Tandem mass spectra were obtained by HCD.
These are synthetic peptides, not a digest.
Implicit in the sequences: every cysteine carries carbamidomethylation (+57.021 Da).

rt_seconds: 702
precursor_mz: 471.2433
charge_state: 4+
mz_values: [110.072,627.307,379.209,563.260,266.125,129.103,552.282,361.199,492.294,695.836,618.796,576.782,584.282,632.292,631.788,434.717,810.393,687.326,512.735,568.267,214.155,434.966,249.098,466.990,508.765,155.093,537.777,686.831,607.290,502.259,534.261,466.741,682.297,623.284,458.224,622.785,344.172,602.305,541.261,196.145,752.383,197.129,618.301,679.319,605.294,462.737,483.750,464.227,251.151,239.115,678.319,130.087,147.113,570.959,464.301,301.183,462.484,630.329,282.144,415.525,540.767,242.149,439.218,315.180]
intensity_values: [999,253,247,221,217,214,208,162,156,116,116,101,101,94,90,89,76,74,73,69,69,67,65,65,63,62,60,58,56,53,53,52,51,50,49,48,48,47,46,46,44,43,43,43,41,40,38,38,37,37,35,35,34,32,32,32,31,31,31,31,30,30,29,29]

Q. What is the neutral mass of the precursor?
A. Using (m/z − 1.00728) × 4, the mass is 1880.944 Da.

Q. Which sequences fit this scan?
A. HQIIHTGERPYRCSK
Estimated probability: 0.99
Other possibilities: none in contention

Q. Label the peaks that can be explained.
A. 110.072: imm(H) | 627.307: y10++ | 379.209: b3 | 266.125: b2 | 129.103: y1-H2O | 361.199: b3-H2O | 492.294: b4 | 695.836: y11++ | 618.796: y10-NH3++ | 576.782: y9++ | 810.393: y6 | 687.326: y11-NH3++ | 568.267: y9-NH3++ | 214.155: internal QI-CO | 249.098: b2-NH3 | 466.990: precursor-NH3++++ | 686.831: y11-H2O++ | 466.741: precursor-H2O++++ | 752.383: y12++ | 618.301: y10-H2O++ | 483.750: y7++ | 464.227: y11+++ | 251.151: internal IH | 239.115: internal HT | 130.087: y1-NH3 | 147.113: y1 | 464.301: a4 | 242.149: internal QI | 315.180: b5++

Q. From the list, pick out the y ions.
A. y1, y6, y7, y9, y10, y11 and y12.

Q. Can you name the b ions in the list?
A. b2, b3, b4 and b5.

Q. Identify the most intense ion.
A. The ion observed at m/z 110.072 is imm(H). It represents the immonium ion of histidine.